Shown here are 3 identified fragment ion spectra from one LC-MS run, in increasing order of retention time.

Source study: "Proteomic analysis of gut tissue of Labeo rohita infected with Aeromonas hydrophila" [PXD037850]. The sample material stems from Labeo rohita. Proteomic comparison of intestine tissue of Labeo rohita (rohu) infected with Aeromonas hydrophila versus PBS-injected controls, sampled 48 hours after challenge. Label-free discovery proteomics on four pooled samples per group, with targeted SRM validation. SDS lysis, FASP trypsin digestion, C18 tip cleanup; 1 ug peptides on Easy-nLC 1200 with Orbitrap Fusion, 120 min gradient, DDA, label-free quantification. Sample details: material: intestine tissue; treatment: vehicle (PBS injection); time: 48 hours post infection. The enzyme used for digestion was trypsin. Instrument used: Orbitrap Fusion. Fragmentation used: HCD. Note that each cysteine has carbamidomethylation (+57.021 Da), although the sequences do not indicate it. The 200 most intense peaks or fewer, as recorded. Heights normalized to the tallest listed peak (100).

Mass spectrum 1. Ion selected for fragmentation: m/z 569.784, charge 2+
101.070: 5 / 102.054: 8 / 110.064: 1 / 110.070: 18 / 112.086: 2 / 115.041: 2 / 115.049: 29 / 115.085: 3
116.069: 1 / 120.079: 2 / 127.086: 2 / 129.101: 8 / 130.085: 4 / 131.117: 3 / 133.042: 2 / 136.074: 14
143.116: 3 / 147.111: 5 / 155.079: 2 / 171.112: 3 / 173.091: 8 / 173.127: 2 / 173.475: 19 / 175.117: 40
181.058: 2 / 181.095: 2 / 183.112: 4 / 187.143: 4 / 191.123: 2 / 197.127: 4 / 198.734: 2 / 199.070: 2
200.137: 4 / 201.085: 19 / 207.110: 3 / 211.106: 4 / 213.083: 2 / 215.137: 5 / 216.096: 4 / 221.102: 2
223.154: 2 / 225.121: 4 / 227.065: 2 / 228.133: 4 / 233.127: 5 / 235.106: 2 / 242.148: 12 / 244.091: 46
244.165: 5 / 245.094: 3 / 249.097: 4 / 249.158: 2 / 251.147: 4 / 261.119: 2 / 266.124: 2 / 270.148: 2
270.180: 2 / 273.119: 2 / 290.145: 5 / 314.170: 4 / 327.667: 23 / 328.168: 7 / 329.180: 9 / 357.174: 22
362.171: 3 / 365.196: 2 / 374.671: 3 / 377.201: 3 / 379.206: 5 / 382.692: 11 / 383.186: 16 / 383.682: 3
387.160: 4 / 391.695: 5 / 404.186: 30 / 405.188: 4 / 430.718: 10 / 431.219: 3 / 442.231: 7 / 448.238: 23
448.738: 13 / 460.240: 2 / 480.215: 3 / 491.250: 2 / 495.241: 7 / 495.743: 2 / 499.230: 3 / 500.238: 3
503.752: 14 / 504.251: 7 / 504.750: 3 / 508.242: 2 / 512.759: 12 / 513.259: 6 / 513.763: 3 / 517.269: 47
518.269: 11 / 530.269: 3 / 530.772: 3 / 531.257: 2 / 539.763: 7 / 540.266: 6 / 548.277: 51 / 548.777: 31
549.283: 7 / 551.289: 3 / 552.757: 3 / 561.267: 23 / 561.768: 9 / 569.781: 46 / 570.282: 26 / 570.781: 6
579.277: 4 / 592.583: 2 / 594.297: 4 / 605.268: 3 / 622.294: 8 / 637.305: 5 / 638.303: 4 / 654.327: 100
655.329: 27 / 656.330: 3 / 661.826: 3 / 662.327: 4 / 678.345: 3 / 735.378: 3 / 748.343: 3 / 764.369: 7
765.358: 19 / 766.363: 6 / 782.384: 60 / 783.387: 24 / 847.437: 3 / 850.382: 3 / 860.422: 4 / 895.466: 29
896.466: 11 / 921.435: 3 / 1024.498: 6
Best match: [+43.0058]-AELQHLNDR
Assignment confidence: 90%
Cleavages seen: 8 of 8; Neutral mass: 1137.553 Da; Residues the ladder does not order: none
Fragment matches: 175.117 is y1, 290.145 is y2, 404.186 is y3, 517.269 is y4, 654.327 is y5, 327.667 is y5 2+, 782.384 is y6, 391.695 is y6 2+, 895.466 is y7, 448.238 is y7 2+, 512.759 is y8 2+, 115.049 is b1, 244.091 is b2, 357.174 is b3, 622.294 is b5, 735.378 is b6, 273.119 is y2-NH3, 387.160 is y3-NH3, 637.305 is y5-NH3, 764.369 is y6-H2O, 765.358 is y6-NH3, 382.692 is y6-H2O 2+, 383.186 is y6-NH3 2+, 503.752 is y8-H2O 2+, 605.268 is b5-NH3, 216.096 is a2, 329.180 is a3, 594.297 is a5, 561.267 is precursor-NH3 2+, 569.781 is precursor 2+, 200.137 is LN-CO internal, 223.154 is HL-CO internal, 228.133 is LN internal, 242.148 is LQ internal, 251.147 is HL internal, 266.124 is QH internal, 379.206 is LQH internal, 480.215 is HLND internal, 101.070 is Imm-Q, 102.054 is Imm-E, 110.070 is Imm-H, 112.086 is Imm-R-NH3, 245.094 is b2 isotope, 328.168 is y5 2+ isotope, 405.188 is y3 isotope, 448.738 is y7 2+ isotope, 504.251 is y8-H2O 2+ isotope, 504.750 is y8-H2O 2+ 2nd isotope, 513.259 is y8 2+ isotope, 513.763 is y8 2+ 2nd isotope, 518.269 is y4 isotope, 561.768 is precursor-NH3 2+ isotope, 570.282 is precursor 2+ isotope, 570.781 is precursor 2+ 2nd isotope, 638.303 is y5-NH3 isotope, 655.329 is y5 isotope, 656.330 is y5 2nd isotope, 766.363 is y6-NH3 isotope, 783.387 is y6 isotope, 896.466 is y7 isotope

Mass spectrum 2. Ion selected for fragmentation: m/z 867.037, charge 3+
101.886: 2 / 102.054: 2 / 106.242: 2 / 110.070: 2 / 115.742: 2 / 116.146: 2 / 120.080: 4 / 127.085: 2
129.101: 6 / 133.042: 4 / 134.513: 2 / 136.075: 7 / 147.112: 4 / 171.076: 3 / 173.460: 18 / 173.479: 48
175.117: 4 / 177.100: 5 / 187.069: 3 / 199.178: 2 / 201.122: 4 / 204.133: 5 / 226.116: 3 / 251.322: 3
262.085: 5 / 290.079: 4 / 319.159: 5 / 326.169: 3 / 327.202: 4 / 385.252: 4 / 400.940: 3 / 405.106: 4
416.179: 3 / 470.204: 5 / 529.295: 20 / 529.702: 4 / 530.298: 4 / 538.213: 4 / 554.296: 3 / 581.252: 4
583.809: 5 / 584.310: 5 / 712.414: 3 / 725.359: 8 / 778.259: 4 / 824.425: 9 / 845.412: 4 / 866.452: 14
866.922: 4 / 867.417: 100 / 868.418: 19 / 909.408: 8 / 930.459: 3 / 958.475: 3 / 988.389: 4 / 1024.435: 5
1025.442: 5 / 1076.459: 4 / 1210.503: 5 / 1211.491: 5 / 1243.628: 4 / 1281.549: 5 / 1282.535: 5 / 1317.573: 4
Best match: CEDCGRPLSIEADADGCYPLDGK via the M+1 peak
Assignment confidence: 99%
Cleavages seen: 13 of 22; Source protein: Zyxin (ROHU_015628, A0A498NNN0); Location: 214-236; Neutral mass: 2598.089 Da (M+1 peak); Residues the ladder does not order: C1-E2, C4-R6, P7-L8, I10-E11, D13-A14, G16-Y18, P19-L20
Fragment matches: 147.112 is y1, 204.133 is y2, 319.159 is y3, 529.295 is y5, 909.408 is y8, 1024.435 is y9, 1210.503 is y11, 1281.549 is y12, 290.079 is b2, 405.106 is b3, 778.259 is b6, 988.389 is b8, 538.213 is b9 2+, 129.101 is y1-H2O, 529.702 is b9-NH3 2+, 133.042 is a1, 262.085 is a2, 326.169 is PLD internal, 102.054 is Imm-E, 136.075 is Imm-Y, 530.298 is y5 isotope, 1025.442 is y9 isotope

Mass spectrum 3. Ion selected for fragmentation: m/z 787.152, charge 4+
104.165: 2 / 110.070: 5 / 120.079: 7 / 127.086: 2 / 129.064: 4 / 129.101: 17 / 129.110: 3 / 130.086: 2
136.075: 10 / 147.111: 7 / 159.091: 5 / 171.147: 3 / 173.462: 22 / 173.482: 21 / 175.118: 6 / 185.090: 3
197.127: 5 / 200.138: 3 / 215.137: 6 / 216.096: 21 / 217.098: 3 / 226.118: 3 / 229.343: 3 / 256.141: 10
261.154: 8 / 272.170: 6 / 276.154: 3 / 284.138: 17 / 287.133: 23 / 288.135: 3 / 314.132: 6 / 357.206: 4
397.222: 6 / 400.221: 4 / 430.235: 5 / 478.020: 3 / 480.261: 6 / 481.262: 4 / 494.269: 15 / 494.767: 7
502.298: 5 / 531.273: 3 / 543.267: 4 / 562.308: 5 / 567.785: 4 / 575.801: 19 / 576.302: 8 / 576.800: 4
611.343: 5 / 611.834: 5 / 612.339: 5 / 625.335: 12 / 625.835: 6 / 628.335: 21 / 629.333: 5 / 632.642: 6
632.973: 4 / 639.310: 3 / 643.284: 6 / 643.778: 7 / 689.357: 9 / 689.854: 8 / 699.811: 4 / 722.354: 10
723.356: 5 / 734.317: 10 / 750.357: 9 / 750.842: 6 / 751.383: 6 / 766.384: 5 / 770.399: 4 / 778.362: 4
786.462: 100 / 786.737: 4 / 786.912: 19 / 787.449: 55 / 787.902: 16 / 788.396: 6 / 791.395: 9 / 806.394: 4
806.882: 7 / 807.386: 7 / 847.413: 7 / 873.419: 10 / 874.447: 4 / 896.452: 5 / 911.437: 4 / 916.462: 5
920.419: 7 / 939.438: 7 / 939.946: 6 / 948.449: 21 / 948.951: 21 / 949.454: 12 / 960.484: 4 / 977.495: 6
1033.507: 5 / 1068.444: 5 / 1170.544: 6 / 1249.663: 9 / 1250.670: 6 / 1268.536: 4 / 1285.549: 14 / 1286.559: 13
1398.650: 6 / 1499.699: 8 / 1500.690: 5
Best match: TNALKPPHQYVPWITIN[+0.9840]GEHTEDLQNK via the M+1 peak
Assignment confidence: 90%
Cleavages seen: 16 of 26; Source protein: Gamma-interferon-inducible lysosomal thiol reductase (ROHU_000626, A0A498P4Y1); Location: 809-835; Neutral mass: 3144.579 Da (M+1 peak); Residues the ladder does not order: T1-N2, K5-H8, P12-W13, G18-H20, T21-D23, L24-Q25
Fragment matches: 147.111 is y1, 261.154 is y2, 502.298 is y4, 847.413 is y7, 1170.544 is y10, 1285.549 is y11, 643.284 is y11 2+, 1398.650 is y12, 1499.699 is y13, 750.357 is y13 2+, 806.882 is y14 2+, 948.449 is y16 2+, 632.642 is y16 3+, 216.096 is b2, 287.133 is b3, 400.221 is b4, 430.235 is b8 2+, 494.269 is b9 2+, 575.801 is b10 2+, 1249.663 is b11, 625.335 is b11 2+, 129.101 is y1-H2O, 130.086 is y1-NH3, 1268.536 is y11-NH3, 939.438 is y16-H2O 2+, 256.141 is b5-NH3 2+, 197.127 is VP internal, 215.137 is IT internal, 284.138 is PW internal, 397.222 is PWI internal, 722.354 is PPHQYV internal, 110.070 is Imm-H, 136.075 is Imm-Y, 159.091 is Imm-W, 217.098 is b2 isotope, 288.135 is b3 isotope, 494.767 is b9 2+ isotope, 576.302 is b10 2+ isotope, 576.800 is b10 2+ 2nd isotope, 625.835 is b11 2+ isotope, 632.973 is y16 3+ isotope, 723.356 is PPHQYV internal isotope, 807.386 is y14 2+ isotope, 939.946 is y16-H2O 2+ isotope, 948.951 is y16 2+ isotope, 949.454 is y16 2+ 2nd isotope, 1250.670 is b11 isotope, 1286.559 is y11 isotope, 1500.690 is y13 isotope